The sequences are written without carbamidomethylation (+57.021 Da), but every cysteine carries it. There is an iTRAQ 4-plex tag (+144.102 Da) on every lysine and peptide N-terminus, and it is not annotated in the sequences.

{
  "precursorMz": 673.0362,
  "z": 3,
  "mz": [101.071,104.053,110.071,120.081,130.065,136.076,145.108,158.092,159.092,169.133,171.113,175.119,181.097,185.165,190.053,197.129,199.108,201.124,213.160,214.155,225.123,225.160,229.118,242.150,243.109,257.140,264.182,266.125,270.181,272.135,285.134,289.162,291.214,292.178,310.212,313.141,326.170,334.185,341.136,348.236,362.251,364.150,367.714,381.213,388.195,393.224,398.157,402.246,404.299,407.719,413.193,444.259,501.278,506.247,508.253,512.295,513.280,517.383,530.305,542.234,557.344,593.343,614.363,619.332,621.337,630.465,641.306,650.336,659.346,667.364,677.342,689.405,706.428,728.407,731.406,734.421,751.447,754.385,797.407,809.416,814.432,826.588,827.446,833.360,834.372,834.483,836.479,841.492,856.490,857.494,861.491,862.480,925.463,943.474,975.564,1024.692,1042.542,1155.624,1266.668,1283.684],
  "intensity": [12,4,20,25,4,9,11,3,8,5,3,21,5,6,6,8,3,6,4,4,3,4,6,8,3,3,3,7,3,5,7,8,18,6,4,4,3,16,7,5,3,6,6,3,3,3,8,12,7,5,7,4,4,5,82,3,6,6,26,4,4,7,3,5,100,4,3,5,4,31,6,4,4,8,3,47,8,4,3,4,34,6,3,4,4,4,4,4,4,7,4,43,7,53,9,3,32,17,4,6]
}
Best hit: FTDLLQLVEFHQLNR (99%)
Molecular formula: C90[13C]3H145N24[15N]O25
Monoisotopic mass: 2016.0914 Da
Matched intensity: 73%
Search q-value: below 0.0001
Species: Mus musculus
Stretches of unproven order: none
Matched peaks:
175.119,y1
289.162,y2
402.246,y3
530.305,y4
667.364,y5
334.185,y5²⁺
814.432,y6
407.719,y6²⁺
943.474,y7
1042.542,y8
1155.624,y9
1283.684,y10
292.178,b1
393.224,b2
508.253,b3
621.337,b4
734.421,b5
862.480,b6
975.564,b7
158.092,y1-NH3
272.135,y2-NH3
512.295,y4-H2O
513.280,y4-NH3
257.140,y4-NH3²⁺
650.336,y5-NH3
797.407,y6-NH3
925.463,y7-H2O
1266.668,y10-NH3
264.182,a1
593.343,a4
706.428,a5
834.483,a6
185.165,LV-CO internal
201.124,DL-CO internal
213.160,LV internal
214.155,LQ-CO internal
229.118,DL internal
242.150,LQ internal
266.125,HQ internal
285.134,FH internal
413.193,FHQ internal
542.234,EFHQ internal
101.071,imm Q
110.071,imm H
120.081,imm F
145.108,whole tag

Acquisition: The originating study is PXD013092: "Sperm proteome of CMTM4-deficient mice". This one is from Mus musculus. Sample details: material: sperm; itraq mix: Cmtm4 knockout and wild type. Peptides were produced with trypsin as the protease. The instrument used was Q Exactive.